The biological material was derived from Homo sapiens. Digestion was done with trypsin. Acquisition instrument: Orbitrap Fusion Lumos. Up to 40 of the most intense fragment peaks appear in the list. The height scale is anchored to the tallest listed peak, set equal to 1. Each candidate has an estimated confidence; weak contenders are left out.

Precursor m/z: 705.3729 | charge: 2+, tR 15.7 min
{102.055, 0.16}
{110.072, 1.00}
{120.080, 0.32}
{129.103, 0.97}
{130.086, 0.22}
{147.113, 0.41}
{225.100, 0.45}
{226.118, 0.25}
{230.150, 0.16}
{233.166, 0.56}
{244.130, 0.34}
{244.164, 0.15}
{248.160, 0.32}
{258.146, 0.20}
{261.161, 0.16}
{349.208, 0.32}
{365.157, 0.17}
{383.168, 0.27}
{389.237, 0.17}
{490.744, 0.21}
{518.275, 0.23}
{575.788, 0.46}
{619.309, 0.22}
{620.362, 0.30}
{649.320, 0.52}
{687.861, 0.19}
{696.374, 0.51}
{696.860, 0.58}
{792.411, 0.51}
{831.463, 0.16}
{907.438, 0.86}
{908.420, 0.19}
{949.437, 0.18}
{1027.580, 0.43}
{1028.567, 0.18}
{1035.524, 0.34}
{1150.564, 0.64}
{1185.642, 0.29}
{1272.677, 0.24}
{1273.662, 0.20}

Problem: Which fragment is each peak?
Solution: 102.055 -> imm. E | 110.072 -> imm. H | 129.103 -> y1-H2O | 130.086 -> y1-NH3 | 147.113 -> y1 | 225.100 -> b2 | 258.146 -> y2-H2O | 365.157 -> b4-H2O | 383.168 -> b4 | 389.237 -> y3 | 696.374 -> parent-H2O++ | 696.860 -> parent-NH3++ | 831.463 -> y7 | 908.420 -> b9 | 1027.580 -> y9 | 1185.642 -> y11 | 1272.677 -> y12

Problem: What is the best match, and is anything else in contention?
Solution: {"HSGTPVTNNLLEK": "99%"}

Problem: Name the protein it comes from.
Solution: Sperm acrosome-associated protein 9 (SPACA9, Q96E40), residues 87 to 99.

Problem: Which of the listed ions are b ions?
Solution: b2, b4 and b9.